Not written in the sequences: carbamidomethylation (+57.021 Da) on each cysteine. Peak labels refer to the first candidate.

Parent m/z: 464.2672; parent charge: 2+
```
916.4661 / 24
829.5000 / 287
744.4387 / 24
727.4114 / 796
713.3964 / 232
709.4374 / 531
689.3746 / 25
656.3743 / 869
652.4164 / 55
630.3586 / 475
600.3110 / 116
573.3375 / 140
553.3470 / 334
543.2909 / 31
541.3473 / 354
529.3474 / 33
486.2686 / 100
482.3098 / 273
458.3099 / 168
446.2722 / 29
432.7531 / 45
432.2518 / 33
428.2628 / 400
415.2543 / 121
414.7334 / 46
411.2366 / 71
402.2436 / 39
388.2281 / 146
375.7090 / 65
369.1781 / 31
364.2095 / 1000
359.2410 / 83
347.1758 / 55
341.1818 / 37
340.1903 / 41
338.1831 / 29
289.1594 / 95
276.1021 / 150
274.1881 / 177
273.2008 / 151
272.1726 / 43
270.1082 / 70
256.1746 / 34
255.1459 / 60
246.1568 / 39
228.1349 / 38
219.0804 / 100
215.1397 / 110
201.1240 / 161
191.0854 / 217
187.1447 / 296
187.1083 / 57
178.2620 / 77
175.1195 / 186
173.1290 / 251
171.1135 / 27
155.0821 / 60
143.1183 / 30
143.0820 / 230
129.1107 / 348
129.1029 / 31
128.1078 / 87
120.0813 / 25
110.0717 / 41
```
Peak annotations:
364.2095 y7 2+
727.4114 y7
630.3586 y6
173.1290 a2
175.1195 y1
458.3099 y4
201.1240 b2
573.3375 y5
359.2410 y3
270.1082 PGD internal
414.7334 y8 2+
246.1568 y2
369.1781 PGDV internal
Candidate peptides: {"VTPGDVLAR": "secure"}
Modifications: none; Formula: C40H70N12O13; Error: +1.4 ppm; Explained intensity: 33%; Bond coverage: 8 of 8; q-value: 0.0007; Protein's organism: Rhizobium etli; Measured neutral mass: 926.520 Da; Residues the ladder does not order: none
Further peaks fit a co-eluting peptide: SMGVAPIPR, charge 2, m/z 464.26; its peaks: b2 219.0804, y2 272.1726, b3 276.1021, y4 482.3098, y5 553.3470, y6 652.4164, y7 709.4374

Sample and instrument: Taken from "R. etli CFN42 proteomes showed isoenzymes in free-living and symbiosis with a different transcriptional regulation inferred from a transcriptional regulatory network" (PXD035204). The sample material stems from Rhizobium etli CFN 42. Experimental condition: strain: CFN42; material: free-living cells; setting: free-living culture; time: 6 h growth; medium: minimal medium with ammonium chloride and succinate. Cleavage enzyme: trypsin. Data were collected with HCD fragmentation on LTQ.